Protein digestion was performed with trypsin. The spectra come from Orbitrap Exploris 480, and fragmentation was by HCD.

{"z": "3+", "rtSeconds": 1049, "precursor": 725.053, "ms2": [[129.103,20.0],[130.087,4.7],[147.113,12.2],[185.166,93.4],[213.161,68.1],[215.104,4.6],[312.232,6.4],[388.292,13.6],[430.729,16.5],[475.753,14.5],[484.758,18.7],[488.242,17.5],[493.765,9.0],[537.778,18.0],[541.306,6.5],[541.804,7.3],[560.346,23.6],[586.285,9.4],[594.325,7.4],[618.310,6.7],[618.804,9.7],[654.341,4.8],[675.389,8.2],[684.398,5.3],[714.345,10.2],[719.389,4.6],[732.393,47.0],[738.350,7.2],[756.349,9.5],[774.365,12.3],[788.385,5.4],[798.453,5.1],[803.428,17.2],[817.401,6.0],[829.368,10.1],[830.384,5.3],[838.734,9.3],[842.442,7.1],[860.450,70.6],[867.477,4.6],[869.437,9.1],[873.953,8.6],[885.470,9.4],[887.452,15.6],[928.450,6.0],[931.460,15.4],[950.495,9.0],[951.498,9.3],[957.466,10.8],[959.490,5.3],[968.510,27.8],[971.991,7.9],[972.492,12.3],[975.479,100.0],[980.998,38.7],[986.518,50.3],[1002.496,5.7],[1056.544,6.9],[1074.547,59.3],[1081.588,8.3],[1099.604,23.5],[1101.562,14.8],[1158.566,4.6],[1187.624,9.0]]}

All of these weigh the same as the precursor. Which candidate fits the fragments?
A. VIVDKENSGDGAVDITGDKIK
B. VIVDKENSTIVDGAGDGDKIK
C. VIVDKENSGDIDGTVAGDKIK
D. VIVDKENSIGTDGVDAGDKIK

Answer: B

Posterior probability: 99%
Annotation: 129.103: y(1)-18 | 130.087: y(1)-17 | 147.113: y(1) | 185.166: a(2) | 213.161: b(2) | 215.104: int. VD | 312.232: b(3) | 388.292: y(3) | 430.729: y(9)^2+ | 484.758: b(9)-18^2+ | 488.242: y(10)^2+ | 493.765: b(9)^2+ | 537.778: y(11)^2+ | 541.306: b(10)-18^2+ | 541.804: b(10)-18^2+ 13C | 560.346: y(5) | 594.325: y(12)^2+ | 684.398: b(6) | 732.393: y(7) | 803.428: y(8) | 842.442: y(9)-18 | 860.450: y(9) | 873.953: y(17)^2+ | 885.470: b(8) | 931.460: y(18)^2+ | 968.510: b(9)-18 | 971.991: y(19)-18^2+ | 972.492: y(19)-17^2+ | 975.479: y(10) | 980.998: y(19)^2+ | 986.518: b(9) | 1056.544: y(11)-18 | 1074.547: y(11) | 1081.588: b(10)-18 | 1099.604: b(10) | 1187.624: y(12)